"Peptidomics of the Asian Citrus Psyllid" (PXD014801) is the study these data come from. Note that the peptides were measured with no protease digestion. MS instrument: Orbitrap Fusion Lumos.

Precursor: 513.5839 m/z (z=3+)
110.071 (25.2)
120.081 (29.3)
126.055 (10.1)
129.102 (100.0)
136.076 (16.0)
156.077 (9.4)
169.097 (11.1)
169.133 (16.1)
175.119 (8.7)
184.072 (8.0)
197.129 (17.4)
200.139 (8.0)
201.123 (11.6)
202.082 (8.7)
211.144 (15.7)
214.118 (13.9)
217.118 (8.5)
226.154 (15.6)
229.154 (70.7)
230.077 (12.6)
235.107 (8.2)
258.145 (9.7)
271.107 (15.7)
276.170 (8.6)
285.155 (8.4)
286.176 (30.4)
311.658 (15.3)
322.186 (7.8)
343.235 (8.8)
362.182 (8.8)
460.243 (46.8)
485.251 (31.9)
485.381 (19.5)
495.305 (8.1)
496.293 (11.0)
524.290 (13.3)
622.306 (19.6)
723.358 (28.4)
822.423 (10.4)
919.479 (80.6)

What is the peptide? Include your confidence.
{"NDDFKPVTHYFR": 0.99}

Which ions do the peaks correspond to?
{"immonium H": 110.071, "immonium F": 120.081, "immonium Y": 136.076, "int(PV-28)": 169.133, "y1": 175.119, "int(PV)": 197.129, "int(VT)": 201.123, "a2": 202.082, "int(KP)": 226.154, "b2": 230.077, "int(FK)": 276.170, "y4(2+)": 311.658, "y2": 322.186, "y5(2+)": 362.182, "y7(2+)": 460.243, "y3": 485.251, "y8(2+)": 524.290, "y4": 622.306, "y5": 723.358, "y6": 822.423, "y7": 919.479}

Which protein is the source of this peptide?
hydroxyacylglutathione hydrolase (LOC103512238, A0A3Q0J3M7), residues 44 to 55.

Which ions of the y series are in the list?
y1, y2, y3, y4, y5, y6, y7 and y8.